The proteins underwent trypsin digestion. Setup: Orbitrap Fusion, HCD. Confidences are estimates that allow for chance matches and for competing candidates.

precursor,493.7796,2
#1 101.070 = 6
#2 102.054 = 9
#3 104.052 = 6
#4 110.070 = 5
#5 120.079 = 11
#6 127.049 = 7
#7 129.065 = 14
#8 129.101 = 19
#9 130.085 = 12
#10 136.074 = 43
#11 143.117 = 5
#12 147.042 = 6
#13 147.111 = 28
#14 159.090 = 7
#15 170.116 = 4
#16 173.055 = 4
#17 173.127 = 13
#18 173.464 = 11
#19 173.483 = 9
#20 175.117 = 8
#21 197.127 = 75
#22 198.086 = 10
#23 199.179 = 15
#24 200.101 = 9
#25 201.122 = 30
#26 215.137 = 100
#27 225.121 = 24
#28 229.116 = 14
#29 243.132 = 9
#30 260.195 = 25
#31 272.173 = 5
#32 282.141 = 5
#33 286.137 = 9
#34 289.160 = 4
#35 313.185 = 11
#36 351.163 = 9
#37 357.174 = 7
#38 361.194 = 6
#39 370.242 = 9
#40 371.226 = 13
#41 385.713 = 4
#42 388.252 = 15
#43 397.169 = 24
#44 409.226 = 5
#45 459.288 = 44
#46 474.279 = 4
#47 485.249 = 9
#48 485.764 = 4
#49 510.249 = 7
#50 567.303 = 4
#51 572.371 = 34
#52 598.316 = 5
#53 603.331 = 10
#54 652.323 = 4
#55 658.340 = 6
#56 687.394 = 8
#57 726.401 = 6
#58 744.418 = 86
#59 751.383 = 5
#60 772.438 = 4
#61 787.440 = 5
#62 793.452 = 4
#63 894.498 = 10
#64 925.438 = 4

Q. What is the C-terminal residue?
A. K (lysine).

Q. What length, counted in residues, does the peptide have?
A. Peptide length = 9 residues.

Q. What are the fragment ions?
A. 147.11 is y1, 260.20 is y2, 388.25 is y3, 459.29 is y4, 572.37 is y5, 687.39 is y6, 744.42 is y7, 243.13 is b2, 129.10 is y1-H2O, 130.09 is y1-NH3, 370.24 is y3-H2O, 371.23 is y3-NH3, 726.40 is y7-H2O, 225.12 is b2-H2O, 282.14 is b3-H2O, 397.17 is b4-H2O, 510.25 is b5-H2O, 102.05 is a1, 215.14 is a2, 173.06 is int GD, 200.10 is int AQ, 201.12 is int DL-CO, 229.12 is int DL, 286.14 is int IGD, 313.19 is int LAQ, 357.17 is int GDLA, 101.07 is immonium Q

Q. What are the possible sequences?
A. EIGDLAQLK [0.99]